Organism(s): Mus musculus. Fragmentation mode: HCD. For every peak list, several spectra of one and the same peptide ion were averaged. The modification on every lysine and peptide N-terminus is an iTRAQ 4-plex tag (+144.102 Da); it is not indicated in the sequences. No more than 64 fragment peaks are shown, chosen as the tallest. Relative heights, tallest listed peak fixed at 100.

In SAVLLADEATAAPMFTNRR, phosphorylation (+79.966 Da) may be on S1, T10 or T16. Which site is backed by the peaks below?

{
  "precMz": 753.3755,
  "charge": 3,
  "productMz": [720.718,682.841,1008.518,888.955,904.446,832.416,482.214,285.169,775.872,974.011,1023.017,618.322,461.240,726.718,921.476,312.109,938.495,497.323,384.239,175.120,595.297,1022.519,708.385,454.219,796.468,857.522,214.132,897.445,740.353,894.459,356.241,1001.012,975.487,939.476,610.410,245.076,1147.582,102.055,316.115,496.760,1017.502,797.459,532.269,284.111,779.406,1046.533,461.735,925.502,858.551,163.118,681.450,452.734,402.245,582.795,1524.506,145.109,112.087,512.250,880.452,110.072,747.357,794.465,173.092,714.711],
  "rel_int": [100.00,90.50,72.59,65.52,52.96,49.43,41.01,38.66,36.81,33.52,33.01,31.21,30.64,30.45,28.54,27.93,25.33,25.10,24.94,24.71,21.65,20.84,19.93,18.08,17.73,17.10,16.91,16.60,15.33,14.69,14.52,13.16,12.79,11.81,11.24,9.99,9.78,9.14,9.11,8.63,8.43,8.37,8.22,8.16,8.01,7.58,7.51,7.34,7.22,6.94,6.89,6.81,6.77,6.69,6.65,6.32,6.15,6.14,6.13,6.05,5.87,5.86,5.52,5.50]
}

The modification must be on S1, not on T10, to fit y12 2+ at 682.841, y15 2+ at 832.416 and y16 2+ at 888.955. Ion evidence (y12 2+ at 682.841, y15 2+ at 832.416 and y16 2+ at 888.955) fits S1, not T16. The modification is placed on S1, which gives S[Phospho]AVLLADEATAAPMFTNRR.

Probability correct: 99%
Peak assignments: 102.055 imm. E; 112.087 imm. R-NH3; 145.109 whole tag; 173.092 int. AT; 175.120 y1; 245.076 int. DE; 284.111 a1; 285.169 b2-H3PO4; 312.109 b1; 316.115 int. ADE; 384.239 b3-H3PO4; 452.734 y7-NH3 2+; 454.219 a3; 461.240 y7 2+; 461.735 y7 2+ M+1; 482.214 b3; 496.760 y8 2+; 497.323 b4-H3PO4; 532.269 y9 2+; 582.795 y10 2+; 595.297 b4; 610.410 b5-H3PO4; 618.322 y11 2+; 681.450 b6-H3PO4; 682.841 y12 2+; 708.385 b5; 720.718 p-H3PO4 3+; 740.353 y13 2+; 747.357 int. PMFTNR; 775.872 y14 2+; 796.468 b7-H3PO4; 797.459 b7-H3PO4 M+1; 832.416 y15 2+; 880.452 y16-NH3 2+; 888.955 y16 2+; 894.459 b7; 904.446 y7-NH3; 921.476 y7; 925.502 b8-H3PO4; 938.495 y17 2+; 974.011 y18 2+; 975.487 y8-NH3; 1046.533 y9-NH3; 1147.582 y10-NH3